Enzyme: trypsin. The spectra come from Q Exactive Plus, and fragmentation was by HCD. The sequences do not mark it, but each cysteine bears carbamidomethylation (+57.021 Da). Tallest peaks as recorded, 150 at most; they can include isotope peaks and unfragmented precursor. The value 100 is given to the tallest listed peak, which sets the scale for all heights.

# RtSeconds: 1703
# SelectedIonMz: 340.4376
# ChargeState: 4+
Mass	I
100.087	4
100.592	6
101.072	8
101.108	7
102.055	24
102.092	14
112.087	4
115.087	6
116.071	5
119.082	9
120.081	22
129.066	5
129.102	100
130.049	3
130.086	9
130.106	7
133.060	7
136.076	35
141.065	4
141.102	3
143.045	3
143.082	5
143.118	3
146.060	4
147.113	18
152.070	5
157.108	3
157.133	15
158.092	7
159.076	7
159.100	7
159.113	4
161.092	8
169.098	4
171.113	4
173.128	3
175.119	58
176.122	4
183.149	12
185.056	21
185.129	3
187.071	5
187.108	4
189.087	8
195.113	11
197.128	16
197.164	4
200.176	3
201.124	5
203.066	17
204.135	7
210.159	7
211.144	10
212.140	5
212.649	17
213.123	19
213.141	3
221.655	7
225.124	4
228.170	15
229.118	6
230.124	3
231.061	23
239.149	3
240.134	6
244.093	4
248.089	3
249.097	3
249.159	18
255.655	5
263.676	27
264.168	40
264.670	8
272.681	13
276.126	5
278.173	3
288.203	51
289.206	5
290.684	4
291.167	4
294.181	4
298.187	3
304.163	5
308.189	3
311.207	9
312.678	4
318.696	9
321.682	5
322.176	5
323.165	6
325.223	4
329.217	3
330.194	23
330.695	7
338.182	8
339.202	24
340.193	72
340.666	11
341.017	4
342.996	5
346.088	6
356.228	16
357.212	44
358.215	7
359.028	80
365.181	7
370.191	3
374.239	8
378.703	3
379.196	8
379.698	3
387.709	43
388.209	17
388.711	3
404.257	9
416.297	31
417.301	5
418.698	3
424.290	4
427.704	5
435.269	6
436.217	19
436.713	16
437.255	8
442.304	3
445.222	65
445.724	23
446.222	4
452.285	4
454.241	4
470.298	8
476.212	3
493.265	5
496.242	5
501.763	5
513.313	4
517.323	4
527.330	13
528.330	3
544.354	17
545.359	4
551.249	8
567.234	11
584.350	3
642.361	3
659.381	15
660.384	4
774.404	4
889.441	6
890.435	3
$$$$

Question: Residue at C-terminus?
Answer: It is arginine (R).

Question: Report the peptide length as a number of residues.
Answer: 11 residues long.

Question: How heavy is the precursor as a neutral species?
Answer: 1357.721 Da, i.e. (m/z − 1.00728) × 4.

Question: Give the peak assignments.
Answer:
175.119,y1
288.203,y2
416.297,y3
544.354,y4
272.681,y4++
659.381,y5
330.194,y5++
774.404,y6
387.709,y6++
889.441,y7
445.222,y7++
501.763,y8++
228.170,b2
357.212,b3
470.298,b4
157.108,y1-H2O
158.092,y1-NH3
527.330,y4-NH3
264.168,y4-NH3++
642.361,y5-NH3
321.682,y5-NH3++
378.703,y6-H2O++
379.196,y6-NH3++
436.217,y7-H2O++
436.713,y7-NH3++
210.159,b2-H2O
211.144,b2-NH3
452.285,b4-H2O
101.108,a1
200.176,a2
329.217,a3
442.304,a4
346.088,internal DDD
101.072,imm(Q)
102.055,imm(E)
112.087,imm(R-NH3)
176.122,y1 isotope
264.670,y4-NH3++ isotope
289.206,y2 isotope
330.695,y5++ isotope
358.215,b3 isotope
379.698,y6-NH3++ isotope
388.209,y6++ isotope
388.711,y6++ 2nd isotope
417.301,y3 isotope
445.724,y7++ isotope
446.222,y7++ 2nd isotope
528.330,y4-NH3 isotope
545.359,y4 isotope
660.384,y5 isotope

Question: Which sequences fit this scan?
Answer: KVEIDDDQKLR
Conf.: 99%
Alternatives: nothing close

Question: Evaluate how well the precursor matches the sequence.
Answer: The deviation from the calculated m/z of 340.4373 is +0.8 ppm.